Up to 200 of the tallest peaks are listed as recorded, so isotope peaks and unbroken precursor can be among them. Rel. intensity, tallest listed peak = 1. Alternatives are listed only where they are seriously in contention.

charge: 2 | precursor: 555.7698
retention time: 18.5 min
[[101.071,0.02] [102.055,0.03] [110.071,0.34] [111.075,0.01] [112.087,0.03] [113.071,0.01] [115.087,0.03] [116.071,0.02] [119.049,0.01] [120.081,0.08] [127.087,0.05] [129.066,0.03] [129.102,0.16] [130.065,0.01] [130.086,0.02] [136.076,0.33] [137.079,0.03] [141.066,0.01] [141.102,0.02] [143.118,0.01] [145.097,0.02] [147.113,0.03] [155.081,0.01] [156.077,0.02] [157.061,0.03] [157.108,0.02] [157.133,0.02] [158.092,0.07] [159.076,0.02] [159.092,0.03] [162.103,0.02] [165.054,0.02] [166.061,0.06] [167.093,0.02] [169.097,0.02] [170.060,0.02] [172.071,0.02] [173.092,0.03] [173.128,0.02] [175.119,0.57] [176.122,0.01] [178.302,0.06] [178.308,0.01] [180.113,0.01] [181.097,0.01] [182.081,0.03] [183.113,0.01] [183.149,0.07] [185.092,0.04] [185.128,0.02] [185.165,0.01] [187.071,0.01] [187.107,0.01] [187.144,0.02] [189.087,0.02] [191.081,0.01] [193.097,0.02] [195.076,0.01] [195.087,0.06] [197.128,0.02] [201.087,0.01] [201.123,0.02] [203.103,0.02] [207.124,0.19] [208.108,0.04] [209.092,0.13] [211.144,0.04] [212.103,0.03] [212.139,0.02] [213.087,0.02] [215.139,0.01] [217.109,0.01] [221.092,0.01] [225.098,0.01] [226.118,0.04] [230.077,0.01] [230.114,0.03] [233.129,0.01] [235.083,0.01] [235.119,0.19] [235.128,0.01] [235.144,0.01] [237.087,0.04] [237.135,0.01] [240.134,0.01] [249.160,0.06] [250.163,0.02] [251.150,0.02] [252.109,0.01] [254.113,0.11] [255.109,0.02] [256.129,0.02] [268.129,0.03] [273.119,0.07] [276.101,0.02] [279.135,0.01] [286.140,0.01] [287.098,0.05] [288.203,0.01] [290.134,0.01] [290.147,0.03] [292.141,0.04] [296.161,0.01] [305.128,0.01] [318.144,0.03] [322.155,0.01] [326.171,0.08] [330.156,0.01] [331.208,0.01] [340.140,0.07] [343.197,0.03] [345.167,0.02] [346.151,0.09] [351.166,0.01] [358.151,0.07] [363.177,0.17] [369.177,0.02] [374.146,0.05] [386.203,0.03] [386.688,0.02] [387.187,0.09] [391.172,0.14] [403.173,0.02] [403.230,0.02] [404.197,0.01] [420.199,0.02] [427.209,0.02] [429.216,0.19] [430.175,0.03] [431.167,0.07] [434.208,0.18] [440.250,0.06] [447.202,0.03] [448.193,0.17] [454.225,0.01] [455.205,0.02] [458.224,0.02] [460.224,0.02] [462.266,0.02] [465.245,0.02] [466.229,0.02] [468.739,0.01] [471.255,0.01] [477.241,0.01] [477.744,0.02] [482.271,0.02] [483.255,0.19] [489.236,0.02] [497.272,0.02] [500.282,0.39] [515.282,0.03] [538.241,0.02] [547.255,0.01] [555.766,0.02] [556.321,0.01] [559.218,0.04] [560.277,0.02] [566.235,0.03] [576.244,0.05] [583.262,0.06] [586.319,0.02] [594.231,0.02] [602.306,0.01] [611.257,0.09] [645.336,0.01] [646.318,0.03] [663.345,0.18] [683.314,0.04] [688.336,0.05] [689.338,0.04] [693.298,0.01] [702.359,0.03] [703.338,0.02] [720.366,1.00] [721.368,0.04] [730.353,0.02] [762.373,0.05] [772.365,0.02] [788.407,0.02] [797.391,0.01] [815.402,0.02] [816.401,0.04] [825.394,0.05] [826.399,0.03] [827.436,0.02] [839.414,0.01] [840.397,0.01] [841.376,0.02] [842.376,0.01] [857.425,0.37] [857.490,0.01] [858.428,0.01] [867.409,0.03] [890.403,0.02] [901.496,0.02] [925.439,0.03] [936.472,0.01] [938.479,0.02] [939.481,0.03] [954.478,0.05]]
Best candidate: (fo)-QPHGYPLDR (0.90)
Modifications: formylation on the N-terminus
Elemental formula: C49H71N15O15
Calculated mass: 1109.5254 Da
Bonds covered: 8 of 8
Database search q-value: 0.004
Measured neutral mass: 1109.525 Da
Residues the ladder does not order: none
Identified fragments:
* 175.12 = y1
* 290.15 = y2
* 403.23 = y3
* 500.28 = y4
* 663.35 = y5
* 720.37 = y6
* 857.43 = y7
* 429.22 = y7 2+
* 954.48 = y8
* 477.74 = y8 2+
* 157.06 = b1
* 254.11 = b2
* 391.17 = b3
* 448.19 = b4
* 611.26 = b5
* 157.11 = y1-H2O
* 158.09 = y1-NH3
* 273.12 = y2-NH3
* 386.20 = y3-NH3
* 482.27 = y4-H2O
* 483.26 = y4-NH3
* 645.34 = y5-H2O
* 646.32 = y5-NH3
* 702.36 = y6-H2O
* 703.34 = y6-NH3
* 839.41 = y7-H2O
* 840.40 = y7-NH3
* 936.47 = y8-H2O
* 468.74 = y8-H2O 2+
* 237.09 = b2-NH3
* 374.15 = b3-NH3
* 431.17 = b4-NH3
* 594.23 = b5-NH3
* 129.07 = a1
* 226.12 = a2
* 363.18 = a3
* 420.20 = a4
* 583.26 = a5
* 547.26 = p-NH3 2+
* 555.77 = p 2+
* 167.09 = internal HG-CO
* 183.15 = internal PL-CO
* 193.10 = internal GY-CO
* 195.09 = internal HG
* 207.12 = internal PH-CO
* 211.14 = internal PL
* 221.09 = internal GY
* 235.12 = internal PH
* 292.14 = internal PHG
* 318.14 = internal GYP
* 326.17 = internal PLD
* 358.15 = internal HGY
* 455.21 = internal PHGY
* 489.24 = internal YPLD
* 101.07 = Imm-Q
* 110.07 = Imm-H
* 112.09 = Imm-R-NH3
* 136.08 = Imm-Y
* 111.08 = Imm-H isotope
* 137.08 = Imm-Y isotope
* 176.12 = y1 isotope
* 721.37 = y6 isotope
* 858.43 = y7 isotope

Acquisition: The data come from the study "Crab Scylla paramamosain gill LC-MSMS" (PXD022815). This sample is of Scylla paramamosain origin. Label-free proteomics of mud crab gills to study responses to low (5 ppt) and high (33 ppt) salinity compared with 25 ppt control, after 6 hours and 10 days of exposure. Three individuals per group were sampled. Digestion was done with trypsin. The fragmentation method was HCD, and the measurements were made on Orbitrap Fusion Lumos.